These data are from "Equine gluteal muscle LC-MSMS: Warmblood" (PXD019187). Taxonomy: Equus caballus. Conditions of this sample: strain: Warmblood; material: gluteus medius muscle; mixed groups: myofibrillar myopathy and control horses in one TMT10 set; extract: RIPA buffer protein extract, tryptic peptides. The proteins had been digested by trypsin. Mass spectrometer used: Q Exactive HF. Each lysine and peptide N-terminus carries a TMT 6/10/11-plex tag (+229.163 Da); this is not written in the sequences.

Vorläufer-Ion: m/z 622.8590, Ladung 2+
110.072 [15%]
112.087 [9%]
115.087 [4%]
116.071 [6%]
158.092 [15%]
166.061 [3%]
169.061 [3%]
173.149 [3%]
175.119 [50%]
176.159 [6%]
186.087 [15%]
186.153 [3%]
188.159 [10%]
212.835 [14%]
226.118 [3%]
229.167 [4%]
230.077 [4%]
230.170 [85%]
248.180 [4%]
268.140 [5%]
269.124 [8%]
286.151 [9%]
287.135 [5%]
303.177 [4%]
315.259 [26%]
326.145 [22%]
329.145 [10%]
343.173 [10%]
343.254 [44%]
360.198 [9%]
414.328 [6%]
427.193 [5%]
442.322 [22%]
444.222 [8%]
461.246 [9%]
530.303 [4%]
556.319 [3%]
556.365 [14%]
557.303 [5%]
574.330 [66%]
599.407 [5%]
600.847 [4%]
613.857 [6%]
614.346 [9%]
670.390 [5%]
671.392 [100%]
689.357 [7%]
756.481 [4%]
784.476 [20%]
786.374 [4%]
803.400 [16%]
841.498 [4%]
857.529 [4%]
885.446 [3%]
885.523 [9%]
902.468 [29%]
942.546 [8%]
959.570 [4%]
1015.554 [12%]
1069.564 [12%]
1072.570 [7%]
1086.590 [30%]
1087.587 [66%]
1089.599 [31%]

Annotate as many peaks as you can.
175.12 y1
303.18 y2
360.20 y3
461.25 y4
574.33 y5
689.36 y6
803.40 y7
902.47 y8
343.25 b1
442.32 b2
556.37 b3
671.39 b4
784.48 b5
885.52 b6
942.55 b7
158.09 y1-NH3
286.15 y2-NH3
343.17 y3-NH3
444.22 y4-NH3
556.32 y5-H2O
557.30 y5-NH3
786.37 y7-NH3
885.45 y8-NH3
315.26 a1
414.33 a2
756.48 a5
857.53 a6
613.86 p-H2O(2+)
614.35 p-NH3(2+)
186.09 int GQ
230.08 int ND
269.12 int TGQ-H2O
287.14 int TGQ
329.15 int VND
112.09 R-NH3 immonium
230.17 cleaved tag

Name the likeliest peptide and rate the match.
1. LVNDLTGQR (0.99)

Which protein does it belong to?
Myosin-1 (MYH1, Q8MJV0), residues 1272 to 1280.

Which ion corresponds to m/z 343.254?
Peak m/z 343.254 -> b1: the first residue (L), charge 1+.

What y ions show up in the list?
y1, y2, y3, y4, y5, y6, y7 and y8.